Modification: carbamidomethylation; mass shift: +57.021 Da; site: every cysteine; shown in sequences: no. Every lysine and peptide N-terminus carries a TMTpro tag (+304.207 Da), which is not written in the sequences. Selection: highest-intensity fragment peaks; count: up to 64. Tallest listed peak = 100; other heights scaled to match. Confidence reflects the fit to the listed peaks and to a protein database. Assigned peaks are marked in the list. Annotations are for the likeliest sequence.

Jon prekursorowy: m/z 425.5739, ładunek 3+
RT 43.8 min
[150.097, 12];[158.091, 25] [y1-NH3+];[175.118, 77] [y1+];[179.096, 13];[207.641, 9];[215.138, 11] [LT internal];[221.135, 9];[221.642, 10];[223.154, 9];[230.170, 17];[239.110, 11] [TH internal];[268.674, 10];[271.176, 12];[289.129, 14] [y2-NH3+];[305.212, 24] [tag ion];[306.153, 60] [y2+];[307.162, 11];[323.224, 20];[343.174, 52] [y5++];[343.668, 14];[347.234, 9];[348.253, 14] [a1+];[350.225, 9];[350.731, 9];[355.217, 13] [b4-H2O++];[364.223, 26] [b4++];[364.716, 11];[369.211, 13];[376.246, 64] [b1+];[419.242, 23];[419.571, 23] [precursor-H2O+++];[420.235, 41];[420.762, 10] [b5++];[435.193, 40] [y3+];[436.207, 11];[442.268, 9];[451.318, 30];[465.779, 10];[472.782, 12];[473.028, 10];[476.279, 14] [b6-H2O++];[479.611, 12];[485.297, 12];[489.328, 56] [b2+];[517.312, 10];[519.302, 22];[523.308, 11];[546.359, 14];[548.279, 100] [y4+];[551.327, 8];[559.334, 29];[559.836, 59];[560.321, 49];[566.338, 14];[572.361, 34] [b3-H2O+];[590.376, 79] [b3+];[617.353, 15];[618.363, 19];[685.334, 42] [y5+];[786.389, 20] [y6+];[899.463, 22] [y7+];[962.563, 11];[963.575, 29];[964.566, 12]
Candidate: ALTHLEMR
Confidence: confident, 99%
Mass error: -10.9 ppm; Bond coverage: 7 of 7; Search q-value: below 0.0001; Neutral mass: 1273.700 Da

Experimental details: The study covers Homo sapiens and Bos taurus. Enzymatic digestion was performed using trypsin. Instrument: Orbitrap Ascend; fragmentation: HCD.